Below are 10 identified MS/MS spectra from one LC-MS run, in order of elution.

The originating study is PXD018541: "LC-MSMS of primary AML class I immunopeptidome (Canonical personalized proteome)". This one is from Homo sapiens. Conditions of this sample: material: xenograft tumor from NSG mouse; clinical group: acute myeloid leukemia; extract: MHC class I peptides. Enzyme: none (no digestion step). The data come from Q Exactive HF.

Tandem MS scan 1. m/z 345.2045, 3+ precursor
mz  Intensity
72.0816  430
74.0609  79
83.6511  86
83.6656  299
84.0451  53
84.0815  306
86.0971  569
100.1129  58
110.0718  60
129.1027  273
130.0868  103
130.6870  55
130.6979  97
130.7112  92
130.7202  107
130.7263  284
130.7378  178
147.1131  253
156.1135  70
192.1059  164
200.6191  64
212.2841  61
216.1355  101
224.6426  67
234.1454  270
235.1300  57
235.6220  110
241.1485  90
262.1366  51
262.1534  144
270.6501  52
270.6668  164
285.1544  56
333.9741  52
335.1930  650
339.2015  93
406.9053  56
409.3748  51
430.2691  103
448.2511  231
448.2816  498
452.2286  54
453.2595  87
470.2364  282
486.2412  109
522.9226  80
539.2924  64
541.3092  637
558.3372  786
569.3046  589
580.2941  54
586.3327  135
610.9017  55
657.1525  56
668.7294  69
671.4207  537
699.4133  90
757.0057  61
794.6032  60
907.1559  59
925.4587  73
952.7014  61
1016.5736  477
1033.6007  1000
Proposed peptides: {"KRDSVLTSK": 0.99}
Modified residues: none; Share of listed intensity explained: 64%; Bonds covered: 6 of 8
Marked peaks: 72.0816 [immonium V]; 74.0609 [y1++]; 84.0815 [immonium K-NH3]; 86.0971 [immonium L/I]; 129.1027 [y1-H2O+]; 130.0868 [y1-NH3+]; 147.1131 [y1+]; 192.1059 [b3-NH3++]; 200.6191 [b3++]; 216.1355 [y2-H2O+]; 224.6426 [y4++]; 234.1454 [y2+]; 235.1300 [b4-H2O++]; 235.6220 [b4-NH3++]; 285.1544 [b5-NH3++]; 335.1930 [y3+]; 339.2015 [prec-H2O+++]; 430.2691 [y4-H2O+]; 448.2816 [y4+]; 453.2595 [y8++]; 470.2364 [b4-NH3+]; 558.3372 [a5+]; 569.3046 [b5-NH3+]; 586.3327 [b5+]; 671.4207 [a6+]; 699.4133 [b6+]; 1033.6007 [prec+]

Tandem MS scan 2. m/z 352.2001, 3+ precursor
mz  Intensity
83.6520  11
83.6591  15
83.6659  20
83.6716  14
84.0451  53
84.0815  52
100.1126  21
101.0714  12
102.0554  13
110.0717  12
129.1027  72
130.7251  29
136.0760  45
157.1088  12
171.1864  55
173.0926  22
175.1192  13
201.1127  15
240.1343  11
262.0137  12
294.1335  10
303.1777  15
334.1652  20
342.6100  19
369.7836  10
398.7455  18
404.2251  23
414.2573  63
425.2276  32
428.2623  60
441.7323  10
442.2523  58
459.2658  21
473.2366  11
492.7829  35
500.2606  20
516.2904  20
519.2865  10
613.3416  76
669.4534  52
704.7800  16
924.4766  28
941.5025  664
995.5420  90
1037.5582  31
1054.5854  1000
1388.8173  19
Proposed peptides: {"RREPGGNRL": 0.90}
Modified residues: none; Share of listed intensity explained: 46%; Bonds covered: 4 of 8
Marked peaks: 84.0451 [immonium E-H2O]; 102.0554 [immonium E]; 157.1088 [b2++]; 414.2573 [a3+]; 425.2276 [b3-NH3+]; 442.2523 [b3+]; 459.2658 [y4+]; 516.2904 [y5+]; 613.3416 [y6+]; 1054.5854 [prec+]

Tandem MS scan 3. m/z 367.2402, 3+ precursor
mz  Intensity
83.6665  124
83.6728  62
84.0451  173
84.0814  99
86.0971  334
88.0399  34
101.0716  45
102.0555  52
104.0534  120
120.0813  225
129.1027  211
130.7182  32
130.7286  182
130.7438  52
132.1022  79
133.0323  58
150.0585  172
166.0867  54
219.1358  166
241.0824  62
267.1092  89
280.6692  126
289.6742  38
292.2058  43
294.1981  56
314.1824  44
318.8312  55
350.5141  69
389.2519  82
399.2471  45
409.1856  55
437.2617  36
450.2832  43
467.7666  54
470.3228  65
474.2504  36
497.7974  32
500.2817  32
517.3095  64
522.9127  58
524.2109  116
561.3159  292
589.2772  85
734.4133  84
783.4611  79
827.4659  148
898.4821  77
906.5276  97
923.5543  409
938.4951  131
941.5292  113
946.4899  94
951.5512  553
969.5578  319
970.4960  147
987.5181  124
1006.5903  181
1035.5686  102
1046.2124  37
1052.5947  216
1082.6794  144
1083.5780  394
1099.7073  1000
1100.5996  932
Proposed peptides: {"GRKKIQITR": 0.90}
Modified residues: none; Share of listed intensity explained: 21%; Bonds covered: 3 of 8
Marked peaks: 84.0451 [immonium Q-NH3]; 84.0814 [immonium K-NH3]; 86.0971 [immonium L/I]; 101.0716 [immonium Q]; 292.2058 [b5++]; 389.2519 [y3+]; 470.3228 [b4+]; 500.2817 [y4-NH3+]; 517.3095 [y4+]; 1099.7073 [prec+]
Apparently also in the isolation window: IRNKDRPAM, charge 3, m/z 367.54; its peaks: 150.0585 [y1+]; 474.2504 [y4+]; 589.2772 [y5+]; 783.4611 [b6+]; 951.5512 [b8+]; 987.5181 [y8+]

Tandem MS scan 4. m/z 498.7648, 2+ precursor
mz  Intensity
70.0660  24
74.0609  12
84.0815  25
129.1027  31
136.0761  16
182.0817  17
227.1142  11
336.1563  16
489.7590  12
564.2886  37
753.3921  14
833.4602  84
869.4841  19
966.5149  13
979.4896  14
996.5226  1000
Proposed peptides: {"SRSGIRTGY": 0.90}
Modified residues: none; Share of listed intensity explained: 80%; Bonds covered: 2 of 8
Marked peaks: 74.0609 [immonium T]; 136.0761 [immonium Y]; 182.0817 [y1+]; 227.1142 [b2-NH3+]; 489.7590 [prec-H2O++]; 753.3921 [y7+]; 996.5226 [prec+]

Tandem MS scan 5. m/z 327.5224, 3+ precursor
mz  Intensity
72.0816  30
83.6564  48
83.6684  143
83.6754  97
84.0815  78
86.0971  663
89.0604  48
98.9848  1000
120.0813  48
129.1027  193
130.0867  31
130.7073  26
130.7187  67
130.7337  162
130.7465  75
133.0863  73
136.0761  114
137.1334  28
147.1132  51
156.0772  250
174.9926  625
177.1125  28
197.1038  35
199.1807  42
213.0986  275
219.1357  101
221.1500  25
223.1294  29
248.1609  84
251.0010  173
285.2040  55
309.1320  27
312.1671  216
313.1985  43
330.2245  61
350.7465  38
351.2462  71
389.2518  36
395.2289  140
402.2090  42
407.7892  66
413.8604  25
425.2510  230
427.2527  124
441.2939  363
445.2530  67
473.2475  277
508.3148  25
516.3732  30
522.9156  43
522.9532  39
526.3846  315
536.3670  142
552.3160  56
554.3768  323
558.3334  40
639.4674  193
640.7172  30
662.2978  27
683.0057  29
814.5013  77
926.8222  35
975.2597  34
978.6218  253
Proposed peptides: {"TRSGAIFTK": 0.99}
Modified residues: none; Share of listed intensity explained: 21%; Bonds covered: 5 of 8
Marked peaks: 84.0815 [immonium K-NH3]; 86.0971 [immonium L/I]; 120.0813 [immonium F]; 129.1027 [y1-H2O+]; 130.0867 [y1-NH3+]; 147.1132 [y1+]; 248.1609 [y2+]; 395.2289 [y3+]; 402.2090 [b4+]; 445.2530 [a5+]; 473.2475 [b5+]; 508.3148 [y4+]

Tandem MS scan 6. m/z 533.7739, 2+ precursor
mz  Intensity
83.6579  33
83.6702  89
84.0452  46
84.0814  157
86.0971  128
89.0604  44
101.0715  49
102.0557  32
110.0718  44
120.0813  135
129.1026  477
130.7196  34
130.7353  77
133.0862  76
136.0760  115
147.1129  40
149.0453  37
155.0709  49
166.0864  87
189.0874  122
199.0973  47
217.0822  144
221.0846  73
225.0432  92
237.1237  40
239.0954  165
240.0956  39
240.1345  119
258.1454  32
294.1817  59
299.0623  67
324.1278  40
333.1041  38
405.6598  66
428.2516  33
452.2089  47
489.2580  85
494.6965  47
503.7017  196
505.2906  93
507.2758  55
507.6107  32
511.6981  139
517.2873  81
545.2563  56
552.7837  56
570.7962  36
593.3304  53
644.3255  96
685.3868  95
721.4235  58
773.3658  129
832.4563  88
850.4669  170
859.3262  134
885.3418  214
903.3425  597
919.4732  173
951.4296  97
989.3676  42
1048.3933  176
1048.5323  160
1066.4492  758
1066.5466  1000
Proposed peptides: {"SEEKAVEKF": 0.99}
Modified residues: none; Share of listed intensity explained: 31%; Bonds covered: 7 of 8
Marked peaks: 84.0452 [immonium E-H2O]; 84.0814 [immonium K-NH3]; 102.0557 [immonium E]; 120.0813 [immonium F]; 166.0864 [y1+]; 189.0874 [a2+]; 217.0822 [b2+]; 294.1817 [y2+]; 545.2563 [b5+]; 593.3304 [y5+]; 644.3255 [b6+]; 721.4235 [y6+]; 773.3658 [b7+]; 832.4563 [y7-H2O+]; 850.4669 [y7+]; 1066.5466 [prec+]

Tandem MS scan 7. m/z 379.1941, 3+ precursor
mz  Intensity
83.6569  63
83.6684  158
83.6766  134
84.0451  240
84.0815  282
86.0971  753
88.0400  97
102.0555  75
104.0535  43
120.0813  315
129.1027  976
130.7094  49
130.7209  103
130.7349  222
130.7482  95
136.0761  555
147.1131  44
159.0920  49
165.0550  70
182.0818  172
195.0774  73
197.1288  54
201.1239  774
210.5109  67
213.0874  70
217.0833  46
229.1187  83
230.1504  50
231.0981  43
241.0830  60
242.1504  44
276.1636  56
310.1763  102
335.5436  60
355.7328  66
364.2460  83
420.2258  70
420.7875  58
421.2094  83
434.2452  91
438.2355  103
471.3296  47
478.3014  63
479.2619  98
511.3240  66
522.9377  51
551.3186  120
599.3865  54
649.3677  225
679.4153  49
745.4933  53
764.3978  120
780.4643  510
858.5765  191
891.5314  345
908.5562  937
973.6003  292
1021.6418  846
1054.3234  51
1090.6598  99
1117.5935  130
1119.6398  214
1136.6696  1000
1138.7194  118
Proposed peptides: {"EEIDSKVKGM": 0.90}
Modified residues: none; Share of listed intensity explained: 16%; Bonds covered: 3 of 9
Marked peaks: 84.0451 [immonium E-H2O]; 84.0815 [immonium K-NH3]; 86.0971 [immonium L/I]; 88.0400 [immonium D]; 102.0555 [a1+]; 104.0535 [immonium M]; 231.0981 [a2+]; 241.0830 [b2-H2O+]; 434.2452 [y4+]; 649.3677 [y6+]; 764.3978 [y7+]
Apparently also in the isolation window: DLKTKIQKY, charge 3, m/z 379.56; its peaks: 182.0818 [y1+]; 229.1187 [b2+]; 310.1763 [y2+]; 438.2355 [y3+]; 551.3186 [y4+]; 679.4153 [y5+]; 780.4643 [y6+]; 908.5562 [y7+]; 1021.6418 [y8+]

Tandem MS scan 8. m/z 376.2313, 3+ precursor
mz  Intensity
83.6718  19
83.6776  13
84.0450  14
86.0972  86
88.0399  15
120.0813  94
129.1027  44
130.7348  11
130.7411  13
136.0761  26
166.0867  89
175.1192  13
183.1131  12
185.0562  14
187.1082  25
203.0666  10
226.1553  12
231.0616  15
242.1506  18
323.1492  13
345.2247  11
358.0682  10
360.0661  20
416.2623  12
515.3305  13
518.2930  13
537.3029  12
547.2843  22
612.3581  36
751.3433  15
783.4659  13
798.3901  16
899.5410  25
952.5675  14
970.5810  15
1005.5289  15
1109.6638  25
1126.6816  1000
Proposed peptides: {"ARLRDVLQR": 0.90}
Modified residues: none; Share of listed intensity explained: 67%; Bonds covered: 4 of 8
Marked peaks: 84.0450 [immonium Q-NH3]; 86.0972 [immonium L/I]; 88.0399 [immonium D]; 175.1192 [y1+]; 416.2623 [y3+]; 515.3305 [y4+]; 612.3581 [b5+]; 899.5410 [y7+]; 952.5675 [b8+]; 1126.6816 [prec+]

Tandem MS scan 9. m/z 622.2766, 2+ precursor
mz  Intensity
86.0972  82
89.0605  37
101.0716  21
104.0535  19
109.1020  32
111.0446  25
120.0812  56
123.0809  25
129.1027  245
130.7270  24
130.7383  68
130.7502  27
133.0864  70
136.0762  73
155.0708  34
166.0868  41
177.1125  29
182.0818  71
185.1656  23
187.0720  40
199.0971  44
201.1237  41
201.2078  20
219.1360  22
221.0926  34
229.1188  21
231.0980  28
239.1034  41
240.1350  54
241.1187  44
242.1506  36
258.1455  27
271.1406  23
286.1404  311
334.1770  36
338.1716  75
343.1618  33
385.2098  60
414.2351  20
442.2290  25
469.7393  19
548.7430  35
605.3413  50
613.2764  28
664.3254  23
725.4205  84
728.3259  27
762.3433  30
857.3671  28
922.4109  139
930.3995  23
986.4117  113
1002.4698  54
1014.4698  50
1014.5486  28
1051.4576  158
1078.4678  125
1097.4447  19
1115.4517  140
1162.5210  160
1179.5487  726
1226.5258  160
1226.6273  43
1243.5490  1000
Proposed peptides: {"KEEEM[Oxidation]RQMF": 0.85, "other": 0.15}
Modified residues: oxidation on M5; Share of listed intensity explained: 40%; Bonds covered: 5 of 8
Marked peaks: 101.0716 [immonium Q]; 104.0535 [immonium M]; 120.0812 [immonium F]; 166.0868 [y1+]; 240.1350 [b2-H2O+]; 241.1187 [b2-NH3+]; 258.1455 [b2+]; 613.2764 [prec-H2O++]; 664.3254 [y5-CH4SO+]; 728.3259 [y5+]; 857.3671 [y6+]; 922.4109 [y7-CH4SO+]; 930.3995 [b7-NH3+]; 986.4117 [y7+]; 1014.4698 [b8-CH4SO+]; 1051.4576 [y8-CH4SO+]; 1078.4678 [b8+]; 1097.4447 [y8-H2O+]; 1115.4517 [y8+]; 1243.5490 [prec+]

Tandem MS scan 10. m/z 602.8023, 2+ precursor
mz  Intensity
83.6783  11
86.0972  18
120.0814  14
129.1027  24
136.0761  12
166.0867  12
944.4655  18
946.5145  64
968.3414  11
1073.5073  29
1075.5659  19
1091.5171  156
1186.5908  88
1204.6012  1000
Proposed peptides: {"EELRRMEEL": 0.90}
Modified residues: none; Share of listed intensity explained: 78%; Bonds covered: 4 of 8
Marked peaks: 86.0972 [immonium L/I]; 944.4655 [b7+]; 946.5145 [y7+]; 1073.5073 [b8+]; 1075.5659 [y8+]; 1204.6012 [prec+]